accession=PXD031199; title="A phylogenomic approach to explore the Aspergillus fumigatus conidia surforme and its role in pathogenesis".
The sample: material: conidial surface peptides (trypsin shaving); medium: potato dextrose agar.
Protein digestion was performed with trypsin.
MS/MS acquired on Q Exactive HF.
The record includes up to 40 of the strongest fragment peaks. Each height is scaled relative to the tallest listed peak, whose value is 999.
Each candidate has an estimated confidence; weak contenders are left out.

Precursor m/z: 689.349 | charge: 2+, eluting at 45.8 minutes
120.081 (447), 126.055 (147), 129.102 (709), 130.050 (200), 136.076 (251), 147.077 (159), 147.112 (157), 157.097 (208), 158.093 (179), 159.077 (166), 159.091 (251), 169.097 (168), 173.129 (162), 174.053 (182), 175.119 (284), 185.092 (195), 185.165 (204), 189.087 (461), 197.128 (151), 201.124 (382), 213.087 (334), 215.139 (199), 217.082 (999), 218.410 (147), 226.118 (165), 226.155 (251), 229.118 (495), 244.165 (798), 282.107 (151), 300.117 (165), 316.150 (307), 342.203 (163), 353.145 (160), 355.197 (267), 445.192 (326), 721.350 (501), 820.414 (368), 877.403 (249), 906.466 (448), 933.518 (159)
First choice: SEVEIVGGSFEPK
Confidence: near certain
Modifications: none; Molecular formula: C61H96N14O22; Theoretical neutral mass: 1376.6824 Da; Intensity explained: 58%; Bonds covered: 7 of 12; Precursor neutral mass: 1376.683 Da; Order taken from the database: S1-E2, G7-E11
Annotated peaks: 120.08 imm. F, 129.10 y1-H2O, 147.11 y1, 157.10 int VG, 189.09 a2, 201.12 int EV-CO, 217.08 b2, 226.16 y2-H2O, 229.12 int EV, 244.17 y2, 316.15 b3, 342.20 int VEI, 355.20 y3-H2O, 445.19 b4, 721.35 y7, 820.41 y8